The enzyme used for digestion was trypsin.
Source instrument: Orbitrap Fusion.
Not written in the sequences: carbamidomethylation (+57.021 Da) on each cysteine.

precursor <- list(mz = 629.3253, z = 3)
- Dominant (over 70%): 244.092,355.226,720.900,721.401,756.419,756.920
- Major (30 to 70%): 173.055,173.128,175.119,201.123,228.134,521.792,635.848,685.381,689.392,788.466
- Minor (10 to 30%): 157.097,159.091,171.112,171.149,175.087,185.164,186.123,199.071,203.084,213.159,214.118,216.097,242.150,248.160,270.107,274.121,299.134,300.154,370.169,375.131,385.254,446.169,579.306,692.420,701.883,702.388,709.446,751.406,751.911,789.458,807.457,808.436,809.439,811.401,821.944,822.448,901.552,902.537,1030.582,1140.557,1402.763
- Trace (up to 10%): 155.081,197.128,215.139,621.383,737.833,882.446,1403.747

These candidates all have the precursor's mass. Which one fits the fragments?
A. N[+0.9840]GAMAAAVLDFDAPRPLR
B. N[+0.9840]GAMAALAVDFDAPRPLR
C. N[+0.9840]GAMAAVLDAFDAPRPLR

C
Matched b and y ions per candidate: 12 for A, 12 for B and 15 for C.

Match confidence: confident
Labelled peaks:
171.112: int(AV)
173.055: b2
175.119: y1
185.164: int(VL-CO)
203.084: int(AM)
213.159: int(VL)
216.097: a3
242.150: int(AAV)
244.092: b3
274.121: int(AMA)
300.154: int(LDA)
355.226: y6²⁺
375.131: b4
385.254: y3
446.169: b5
521.792: y9²⁺
579.306: y10²⁺
621.383: y5-NH3
635.848: y11²⁺
685.381: y12²⁺
692.420: y6-NH3
709.446: y6
720.900: y13²⁺
721.401: y13²⁺ iso1
756.419: y14²⁺
756.920: y14²⁺ iso1
821.944: y15²⁺
822.448: y15²⁺ iso1